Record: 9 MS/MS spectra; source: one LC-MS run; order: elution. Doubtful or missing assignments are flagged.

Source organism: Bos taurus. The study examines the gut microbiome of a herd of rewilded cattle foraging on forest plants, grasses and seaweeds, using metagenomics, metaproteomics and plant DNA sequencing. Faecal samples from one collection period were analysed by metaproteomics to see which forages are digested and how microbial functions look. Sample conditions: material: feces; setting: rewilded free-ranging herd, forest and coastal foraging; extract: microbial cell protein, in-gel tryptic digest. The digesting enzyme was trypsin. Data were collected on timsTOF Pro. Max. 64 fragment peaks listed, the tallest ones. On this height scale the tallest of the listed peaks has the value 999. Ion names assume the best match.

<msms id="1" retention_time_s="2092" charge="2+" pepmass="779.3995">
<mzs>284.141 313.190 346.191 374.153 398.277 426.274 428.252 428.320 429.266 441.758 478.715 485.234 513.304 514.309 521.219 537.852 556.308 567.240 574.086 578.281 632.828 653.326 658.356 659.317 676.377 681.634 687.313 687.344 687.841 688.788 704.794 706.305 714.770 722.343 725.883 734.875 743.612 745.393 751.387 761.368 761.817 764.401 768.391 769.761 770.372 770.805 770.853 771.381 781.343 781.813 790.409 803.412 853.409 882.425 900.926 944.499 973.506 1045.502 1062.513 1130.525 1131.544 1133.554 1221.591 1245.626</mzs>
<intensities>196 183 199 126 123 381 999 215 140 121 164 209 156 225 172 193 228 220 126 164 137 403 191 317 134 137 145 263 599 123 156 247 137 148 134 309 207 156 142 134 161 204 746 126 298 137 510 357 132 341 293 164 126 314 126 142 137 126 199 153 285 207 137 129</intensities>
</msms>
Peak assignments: {"428.252": "y4", "556.308": "y5 +Q", "768.391": "y7 +PD", "882.425": "y8 +N", "1045.502": "y9 +Y", "1245.626": "y11 +IS", "687.344": "y12^2+ +Q", "313.190": "b3 +AIQ", "426.274": "b4 +I", "513.304": "b5 +S", "676.377": "b6 +Y", "790.409": "b7 +N", "1130.525": "b10 +PDQ", "653.326": "y6-H2O", "734.875": "y13-H2O^2+", "658.356": "b6-H2O", "398.277": "a4"}
Peptide matches: {"AIQISYNPDQPSKP": "secure, 99%"}
PTMs: none | Bond coverage: 8 of 13 | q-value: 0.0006

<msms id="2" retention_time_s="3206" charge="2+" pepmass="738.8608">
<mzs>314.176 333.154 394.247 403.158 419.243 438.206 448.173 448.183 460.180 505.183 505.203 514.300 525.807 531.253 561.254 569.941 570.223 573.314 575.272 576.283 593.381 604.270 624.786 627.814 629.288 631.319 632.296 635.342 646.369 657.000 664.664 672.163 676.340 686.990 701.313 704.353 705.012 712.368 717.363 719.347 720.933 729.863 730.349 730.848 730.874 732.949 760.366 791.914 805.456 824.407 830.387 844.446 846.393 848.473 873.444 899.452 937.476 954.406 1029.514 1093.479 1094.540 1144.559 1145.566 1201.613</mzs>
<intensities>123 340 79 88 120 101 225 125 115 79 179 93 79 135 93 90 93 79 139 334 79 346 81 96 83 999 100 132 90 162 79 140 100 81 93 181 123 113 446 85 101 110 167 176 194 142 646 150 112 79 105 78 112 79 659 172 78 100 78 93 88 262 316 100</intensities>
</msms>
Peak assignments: {"419.243": "y3 +FPR", "631.319": "y5 +PD", "760.366": "y6 +E", "873.444": "y7 +L", "1144.559": "y10 +DGV", "333.154": "b2 +(+57.02)-FQ", "448.183": "b3 +D", "505.203": "b4 +G", "604.270": "b5 +V", "717.363": "b6 +L", "846.393": "b7 +E", "627.814": "y11-H2O^2+", "729.863": "precursor-H2O^2+", "730.349": "precursor-NH3^2+", "730.848": "precursor-NH3^2+ M+1", "1145.566": "y10 M+1"}
Peptide matches: {"(+57.02)-FQDGVLEPDFPR": "favoured, 70%"}

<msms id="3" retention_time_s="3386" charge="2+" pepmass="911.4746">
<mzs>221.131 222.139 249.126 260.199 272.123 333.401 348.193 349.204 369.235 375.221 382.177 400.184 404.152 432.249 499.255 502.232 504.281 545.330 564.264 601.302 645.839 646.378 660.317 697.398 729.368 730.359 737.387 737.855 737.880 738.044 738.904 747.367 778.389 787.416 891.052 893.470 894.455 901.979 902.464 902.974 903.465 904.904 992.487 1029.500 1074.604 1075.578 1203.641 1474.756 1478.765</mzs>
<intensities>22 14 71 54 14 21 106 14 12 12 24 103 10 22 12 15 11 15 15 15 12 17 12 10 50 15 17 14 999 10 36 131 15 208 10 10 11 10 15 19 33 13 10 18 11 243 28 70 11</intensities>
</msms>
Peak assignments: {"260.199": "y2 +IK", "375.221": "y3 +N(+0.98)", "432.249": "y4 +G", "545.330": "y5 +L", "646.378": "y6 +T", "1075.578": "y10", "1203.641": "y11 +Q", "645.839": "y12^2+ +S", "1474.756": "y14 +PS", "737.880": "y14^2+", "787.416": "y15^2+ +V", "249.126": "b2 +TF", "348.193": "b3 +V", "747.367": "b7", "1029.500": "b10 +PGQ", "601.302": "b6-H2O", "221.131": "a2", "902.464": "precursor-H2O^2+", "272.123": "PSS internal", "400.184": "PSSQ internal", "902.974": "precursor-H2O^2+ M+1"}
Peptide matches: {"TFVPSSQPGQFTLGN(+0.98)IK": "secure, 99%"}
PTMs: deamidation on N15 | Bond coverage: 11 of 16 | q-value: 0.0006

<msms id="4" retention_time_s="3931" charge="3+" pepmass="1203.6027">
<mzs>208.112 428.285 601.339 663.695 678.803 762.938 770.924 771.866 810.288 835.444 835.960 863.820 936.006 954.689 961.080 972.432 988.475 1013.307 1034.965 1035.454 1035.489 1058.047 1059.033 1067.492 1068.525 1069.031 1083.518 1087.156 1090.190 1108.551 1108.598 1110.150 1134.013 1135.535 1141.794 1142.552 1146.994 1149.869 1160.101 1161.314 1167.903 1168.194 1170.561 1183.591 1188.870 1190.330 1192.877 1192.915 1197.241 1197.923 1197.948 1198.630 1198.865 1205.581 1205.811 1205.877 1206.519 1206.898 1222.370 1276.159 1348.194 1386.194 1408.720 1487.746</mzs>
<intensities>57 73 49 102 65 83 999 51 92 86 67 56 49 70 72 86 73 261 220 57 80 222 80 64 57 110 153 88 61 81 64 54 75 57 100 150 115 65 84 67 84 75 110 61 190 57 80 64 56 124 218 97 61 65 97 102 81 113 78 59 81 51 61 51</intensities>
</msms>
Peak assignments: {"601.339": "y5", "770.924": "y14^2+", "936.006": "y17^2+ +TTQ", "1058.047": "y19^2+ +PM(+15.99)", "1108.551": "y20^2+ +T", "1034.965": "b18^2+", "1083.518": "b19^2+ +P", "1197.923": "precursor-NH3^3+"}
Peptide matches: {"EVIQDSEDFKTTTPM(+15.99)TTQPPSPTFSLLQIGQR": "uncertain, 50%"}

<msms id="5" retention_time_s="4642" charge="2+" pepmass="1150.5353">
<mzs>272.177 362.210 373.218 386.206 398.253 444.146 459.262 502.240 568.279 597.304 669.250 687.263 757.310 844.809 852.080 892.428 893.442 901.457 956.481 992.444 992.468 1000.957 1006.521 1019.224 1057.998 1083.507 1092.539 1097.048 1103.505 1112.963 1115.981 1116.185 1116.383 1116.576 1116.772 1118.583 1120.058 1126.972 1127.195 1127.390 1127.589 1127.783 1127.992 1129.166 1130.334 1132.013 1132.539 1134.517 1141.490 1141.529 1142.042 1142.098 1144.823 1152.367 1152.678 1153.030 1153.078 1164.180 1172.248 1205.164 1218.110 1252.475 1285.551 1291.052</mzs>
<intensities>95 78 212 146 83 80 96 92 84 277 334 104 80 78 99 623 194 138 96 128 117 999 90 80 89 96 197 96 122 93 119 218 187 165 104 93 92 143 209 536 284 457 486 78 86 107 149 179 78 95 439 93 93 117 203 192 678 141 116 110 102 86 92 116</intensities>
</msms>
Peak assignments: {"272.177": "y2 +PR", "373.218": "y3 +T", "892.428": "y7", "1092.539": "y9 +SL", "1000.957": "y17^2+", "597.304": "b5", "992.444": "y17-NH3^2+", "1141.529": "precursor-H2O^2+", "1142.042": "precursor-NH3^2+"}
Peptide matches: {"WLPAEYEDGFSLPFGW(+31.99)TPR": "outside chance, 35%"}

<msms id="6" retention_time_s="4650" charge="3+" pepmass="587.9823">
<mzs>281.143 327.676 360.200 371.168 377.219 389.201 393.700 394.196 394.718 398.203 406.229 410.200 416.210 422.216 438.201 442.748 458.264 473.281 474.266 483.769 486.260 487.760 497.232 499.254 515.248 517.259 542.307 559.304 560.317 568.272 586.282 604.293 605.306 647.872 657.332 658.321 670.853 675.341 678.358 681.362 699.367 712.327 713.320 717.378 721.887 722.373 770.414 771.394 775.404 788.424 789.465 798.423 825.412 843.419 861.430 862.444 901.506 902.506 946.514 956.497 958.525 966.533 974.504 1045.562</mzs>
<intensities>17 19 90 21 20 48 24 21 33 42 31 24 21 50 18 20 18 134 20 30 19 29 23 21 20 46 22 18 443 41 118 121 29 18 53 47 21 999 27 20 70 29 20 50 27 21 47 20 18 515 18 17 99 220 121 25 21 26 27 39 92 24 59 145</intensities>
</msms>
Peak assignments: {"360.200": "y3 +NAR", "473.281": "y4 +L", "560.317": "y5 +S", "675.341": "y6 +D", "788.424": "y7 +L", "394.718": "y7^2+", "901.506": "y8 +L", "958.525": "y9 +G", "1045.562": "y10 +S", "389.201": "b4", "517.259": "b5 +Q", "604.293": "b6 +S", "717.378": "b7 +I", "861.430": "b9 +SG", "974.504": "b10 +L", "542.307": "y5-H2O", "657.332": "y6-H2O", "658.321": "y6-NH3", "770.414": "y7-H2O", "771.394": "y7-NH3", "442.748": "y8-NH3^2+", "678.358": "y13-H2O^2+", "721.887": "y14-H2O^2+", "722.373": "y14-NH3^2+", "499.254": "b5-H2O", "586.282": "b6-H2O", "699.367": "b7-H2O", "843.419": "b9-H2O", "956.497": "b10-H2O", "946.514": "a10", "416.210": "SISQ internal"}
Peptide matches: {"TSISQSISGLLDSLNAR": "secure, 99%"}
PTMs: none | Bond coverage: 11 of 16 | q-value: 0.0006

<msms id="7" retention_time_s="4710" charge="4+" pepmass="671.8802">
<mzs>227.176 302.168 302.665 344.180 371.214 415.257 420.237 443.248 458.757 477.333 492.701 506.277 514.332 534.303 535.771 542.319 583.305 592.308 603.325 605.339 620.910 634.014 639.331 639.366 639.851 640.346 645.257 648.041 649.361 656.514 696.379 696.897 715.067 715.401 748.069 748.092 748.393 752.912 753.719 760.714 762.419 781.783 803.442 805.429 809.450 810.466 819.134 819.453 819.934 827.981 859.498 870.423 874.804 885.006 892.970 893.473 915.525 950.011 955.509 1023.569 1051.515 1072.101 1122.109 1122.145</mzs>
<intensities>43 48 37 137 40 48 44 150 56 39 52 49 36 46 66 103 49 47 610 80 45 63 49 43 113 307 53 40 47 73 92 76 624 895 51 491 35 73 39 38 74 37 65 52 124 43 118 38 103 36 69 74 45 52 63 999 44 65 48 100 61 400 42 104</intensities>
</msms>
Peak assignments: {"696.379": "y11^2+", "752.912": "y12^2+ +L", "809.450": "y13^2+ +L", "915.525": "y15^2+ +LV", "1023.569": "y17^2+ +SE", "1072.101": "y18^2+ +P", "715.067": "y18^3+", "748.092": "y19^3+ +V", "344.180": "b3 +TEL", "443.248": "b4 +V", "542.319": "b5 +V", "639.366": "b6 +P", "415.257": "a4", "715.401": "y18^3+ M+1"}
Peptide matches: {"TELVVPSELVLLLAVDKW(+3.99)SQERR": "outside chance, 30%"}

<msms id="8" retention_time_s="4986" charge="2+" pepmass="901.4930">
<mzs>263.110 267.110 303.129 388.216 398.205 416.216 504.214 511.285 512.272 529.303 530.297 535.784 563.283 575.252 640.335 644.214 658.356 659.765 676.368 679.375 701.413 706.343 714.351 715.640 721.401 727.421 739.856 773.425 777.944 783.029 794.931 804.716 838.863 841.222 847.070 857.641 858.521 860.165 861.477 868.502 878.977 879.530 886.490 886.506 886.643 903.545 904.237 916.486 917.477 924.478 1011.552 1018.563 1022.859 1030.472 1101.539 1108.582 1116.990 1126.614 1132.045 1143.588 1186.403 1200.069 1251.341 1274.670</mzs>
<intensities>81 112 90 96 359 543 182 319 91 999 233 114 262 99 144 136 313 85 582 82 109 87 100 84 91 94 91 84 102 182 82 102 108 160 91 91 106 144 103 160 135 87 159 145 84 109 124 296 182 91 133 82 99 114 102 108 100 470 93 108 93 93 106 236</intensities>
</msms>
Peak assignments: {"706.343": "y6", "916.486": "y8 +PI", "1126.614": "y10 +PL", "303.129": "b3 +NST", "416.216": "b4 +I", "529.303": "b5 +I", "676.368": "b6 +F", "773.425": "b7 +P", "886.506": "b8 +L", "1011.552": "y9-H2O", "398.205": "b4-H2O", "511.285": "b5-H2O", "512.272": "b5-NH3", "658.356": "b6-H2O", "868.502": "b8-H2O", "504.214": "DM(+15.99)LQ internal", "714.351": "PIDM(+15.99)LQ internal"}
Peptide matches: {"NSTIIFPLPIDM(+15.99)LQAI": "probable, 90%"}
PTMs: oxidation on M12 | Bond coverage: 7 of 15 | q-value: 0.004

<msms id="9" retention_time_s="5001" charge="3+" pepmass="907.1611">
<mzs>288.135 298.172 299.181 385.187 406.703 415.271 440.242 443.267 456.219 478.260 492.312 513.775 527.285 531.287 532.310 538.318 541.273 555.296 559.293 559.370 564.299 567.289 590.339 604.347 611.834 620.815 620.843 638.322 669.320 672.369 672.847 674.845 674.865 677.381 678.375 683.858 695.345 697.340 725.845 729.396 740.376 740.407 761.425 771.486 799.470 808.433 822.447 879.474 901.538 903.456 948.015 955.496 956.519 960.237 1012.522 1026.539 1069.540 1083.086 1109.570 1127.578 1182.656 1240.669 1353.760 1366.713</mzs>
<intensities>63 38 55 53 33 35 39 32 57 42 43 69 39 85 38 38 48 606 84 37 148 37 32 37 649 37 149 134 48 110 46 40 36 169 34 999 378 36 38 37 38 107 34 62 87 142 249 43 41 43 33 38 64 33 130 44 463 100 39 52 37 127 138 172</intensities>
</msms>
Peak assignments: {"567.289": "y4", "638.322": "y5 +A", "695.345": "y6 +G", "808.433": "y7 +L", "955.496": "y8 +F", "478.260": "y8^2+", "1012.522": "y9 +G", "1069.540": "y10 +G", "1366.713": "y13 +PSL", "683.858": "y13^2+", "740.407": "y14^2+ +L", "1083.086": "y21^2+", "456.219": "b4", "555.296": "b5 +V", "822.447": "b8 +PAV", "879.474": "b9 +G", "1026.539": "b10 +F", "1127.578": "b11 +T", "1240.669": "b12 +L", "1353.760": "b13 +L", "674.845": "y13-H2O^2+", "1109.570": "b11-H2O", "288.135": "PW(+3.99) internal", "385.187": "PPW(+3.99) internal"}
Peptide matches: {"APPW(+3.99)VPAVGFTLLPSLGGFLGAQYTR": "probable, 85%"}
PTMs: oxidation to kynurenine on W4 | Bond coverage: 15 of 25 | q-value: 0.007